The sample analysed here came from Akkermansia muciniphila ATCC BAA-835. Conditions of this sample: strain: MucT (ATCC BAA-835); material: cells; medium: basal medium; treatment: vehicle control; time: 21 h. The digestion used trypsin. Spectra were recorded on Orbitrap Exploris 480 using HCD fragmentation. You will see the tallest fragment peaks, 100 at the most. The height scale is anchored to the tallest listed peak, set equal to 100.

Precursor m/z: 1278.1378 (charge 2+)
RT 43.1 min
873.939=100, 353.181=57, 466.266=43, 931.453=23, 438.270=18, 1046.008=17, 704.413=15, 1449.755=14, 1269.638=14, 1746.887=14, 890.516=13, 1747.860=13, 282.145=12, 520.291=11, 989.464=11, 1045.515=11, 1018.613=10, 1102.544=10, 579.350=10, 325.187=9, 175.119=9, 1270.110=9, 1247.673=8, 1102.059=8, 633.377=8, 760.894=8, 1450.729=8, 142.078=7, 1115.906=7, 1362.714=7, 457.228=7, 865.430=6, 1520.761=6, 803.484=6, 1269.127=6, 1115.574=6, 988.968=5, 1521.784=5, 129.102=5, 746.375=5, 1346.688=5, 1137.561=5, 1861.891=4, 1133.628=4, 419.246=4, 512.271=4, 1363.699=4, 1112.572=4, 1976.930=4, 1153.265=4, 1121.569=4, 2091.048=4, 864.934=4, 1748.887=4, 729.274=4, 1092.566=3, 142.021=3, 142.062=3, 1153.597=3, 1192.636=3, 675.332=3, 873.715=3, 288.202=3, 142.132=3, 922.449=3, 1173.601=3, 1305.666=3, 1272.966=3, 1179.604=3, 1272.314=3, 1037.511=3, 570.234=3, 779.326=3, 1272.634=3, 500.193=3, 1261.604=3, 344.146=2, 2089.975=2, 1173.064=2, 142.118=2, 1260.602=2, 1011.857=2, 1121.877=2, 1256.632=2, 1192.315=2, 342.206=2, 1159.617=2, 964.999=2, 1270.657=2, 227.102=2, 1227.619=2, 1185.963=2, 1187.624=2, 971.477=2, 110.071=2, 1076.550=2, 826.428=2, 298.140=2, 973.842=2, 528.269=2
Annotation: y1 175.12, int PE 227.10, b3 282.15, y2 288.20, int PEA 298.14, a4 325.19, int ILD 342.21, int LDD 344.15, b4 353.18, y3 419.25, a5 438.27, int ILDD 457.23, b5 466.27, y4 520.29, b6 579.35, y5 633.38, y6 704.41, y14(2+) 760.89, y7 803.48, y16-18(2+) 864.93, y16-17(2+) 865.43, y16(2+) 873.94, y8 890.52, y17-18(2+) 922.45, y17(2+) 931.45, y18(2+) 988.97, y18(2+) 13C 989.46, y9 1018.61, y19(2+) 1045.52, y19(2+) 13C 1046.01, y20(2+) 1102.06, y10 1133.63, y21(2+) 1137.56, y22(2+) 1173.06, y11 1247.67, p-18(2+) 1269.13, p-17(2+) 1269.64, y12 1362.71, y13 1449.76, y14 1520.76, y16 1746.89, y17 1861.89, y18 1976.93, y19 2089.98
Possible sequences: {"(pyro)-QVAAILDDPEASDNDKSVALTMLR": "99%"}
Share of listed intensity explained: 73%
Bond coverage: 21 of 23
Source protein: Fumarate hydratase class I (Amuc_2144, B2UPS4)
Location: 69-92
Measured neutral mass: 2554.261 Da
Order taken from the database: Q1-V2, P9-E10